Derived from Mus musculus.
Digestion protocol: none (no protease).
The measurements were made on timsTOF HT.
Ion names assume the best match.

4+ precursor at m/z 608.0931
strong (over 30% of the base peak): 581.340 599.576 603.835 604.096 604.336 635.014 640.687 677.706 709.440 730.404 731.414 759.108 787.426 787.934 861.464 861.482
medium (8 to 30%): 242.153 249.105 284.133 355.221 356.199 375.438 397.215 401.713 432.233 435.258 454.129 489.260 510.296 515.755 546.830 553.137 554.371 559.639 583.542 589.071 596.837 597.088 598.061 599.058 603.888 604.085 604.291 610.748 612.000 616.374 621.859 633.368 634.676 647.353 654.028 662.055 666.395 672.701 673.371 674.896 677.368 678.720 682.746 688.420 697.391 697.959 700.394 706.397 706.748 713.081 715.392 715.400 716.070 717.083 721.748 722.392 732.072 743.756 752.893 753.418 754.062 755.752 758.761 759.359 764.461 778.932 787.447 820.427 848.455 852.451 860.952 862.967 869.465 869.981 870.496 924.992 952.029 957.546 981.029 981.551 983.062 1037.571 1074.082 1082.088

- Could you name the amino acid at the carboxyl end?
  Residue: histidine (H).

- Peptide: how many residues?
  Length: 21 residues.

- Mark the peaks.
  {"y(2)": 284.133, "y(6)++": 355.221, "y(3)": 397.215, "b(8)-H2O++": 401.713, "b(4)": 432.233, "y(4)": 510.296, "y(5)": 581.340, "parent-NH3++++": 603.835, "parent-NH3++++ isotope": 604.085, "b(17)+++": 640.687, "y(6)": 709.440, "b(7)-H2O": 715.392, "b(19)+++": 716.070, "b(13)++": 730.404, "b(20)+++": 758.761, "b(14)++": 787.426, "b(14)++ isotope": 787.934, "b(8)": 820.427, "b(15)-NH3++": 852.451, "b(15)++": 860.952, "b(16)++": 924.992, "b(17)-NH3++": 952.029}

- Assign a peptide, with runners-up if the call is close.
  AFGRLSTSIRELQNFKALLQH (almost certain)

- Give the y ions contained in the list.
  y2, y3, y4, y5 and y6.

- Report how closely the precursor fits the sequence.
  Referenced to the computed m/z of 608.0908, the error is +3.9 ppm.

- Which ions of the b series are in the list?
  b4, b8, b13, b14, b15, b16, b17, b19 and b20.

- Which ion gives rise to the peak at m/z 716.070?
  Assignment for m/z 716.070: b(19)+++, i.e. the first 19 residues (AFGRLSTSIRELQNFKALL), charge 3+.